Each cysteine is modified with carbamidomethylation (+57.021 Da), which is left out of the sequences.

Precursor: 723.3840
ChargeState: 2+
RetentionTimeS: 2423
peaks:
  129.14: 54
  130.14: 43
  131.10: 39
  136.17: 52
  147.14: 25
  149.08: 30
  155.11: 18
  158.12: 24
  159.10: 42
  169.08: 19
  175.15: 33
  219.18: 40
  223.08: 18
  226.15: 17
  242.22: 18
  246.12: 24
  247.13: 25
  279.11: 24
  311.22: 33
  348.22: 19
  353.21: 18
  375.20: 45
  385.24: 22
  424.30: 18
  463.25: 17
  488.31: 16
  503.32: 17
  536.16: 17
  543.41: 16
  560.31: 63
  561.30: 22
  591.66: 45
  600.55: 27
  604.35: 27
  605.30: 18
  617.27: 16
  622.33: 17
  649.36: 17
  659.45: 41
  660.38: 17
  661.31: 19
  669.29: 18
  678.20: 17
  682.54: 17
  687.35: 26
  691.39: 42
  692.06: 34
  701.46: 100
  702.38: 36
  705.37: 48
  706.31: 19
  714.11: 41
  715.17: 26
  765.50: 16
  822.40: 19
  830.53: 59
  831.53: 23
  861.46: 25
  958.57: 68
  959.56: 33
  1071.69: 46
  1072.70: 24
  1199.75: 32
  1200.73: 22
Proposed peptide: M(ox)VQLKEPWATAR
Posterior probability: 99%
Competing matches: none
Elemental formula: C64H104N18O18S
Calculated monoisotopic mass: 1444.7497 Da
Matched intensity: 40%
Backbone bonds with an ion: 8 of 11
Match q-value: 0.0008
Source protein: Uncharacterized protein (Tb10.26.0630, Q389K6)
Taxon: Trypanosoma brucei
Neutral mass: 1444.753 Da
Residues whose order the peaks leave open: M1-V2, W8-T10
Annotation: 175.15 is y1 | 246.12 is y2 | 604.35 is y5 | 701.46 is y6 | 830.53 is y7 | 958.57 is y8 | 1071.69 is y9 | 1199.75 is y10 | 600.55 is y10^2 | 247.13 is b2 | 375.20 is b3 | 488.31 is b4 | 158.12 is y1-NH3 | 219.18 is a2 | 714.11 is p-H2O^2 | 159.10 is immonium W | 702.38 is y6 M+1 | 831.53 is y7 M+1 | 959.56 is y8 M+1 | 1072.70 is y9 M+1

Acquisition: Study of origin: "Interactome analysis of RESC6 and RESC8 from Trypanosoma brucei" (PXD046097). Sample source (organism): Trypanosoma brucei. Recorded for this sample: strain: procyclic form 29-13; material: mitochondrial extract; extract: streptavidin pulldown of biotinylated proteins; genotype: RESC6-TurboID, RESC14 RNAi. Digestion of the proteins employed trypsin. Note that the data were acquired on Orbitrap Fusion Lumos with HCD fragmentation. Low-resolution MS/MS; allow 0.5 m/z on fragment masses.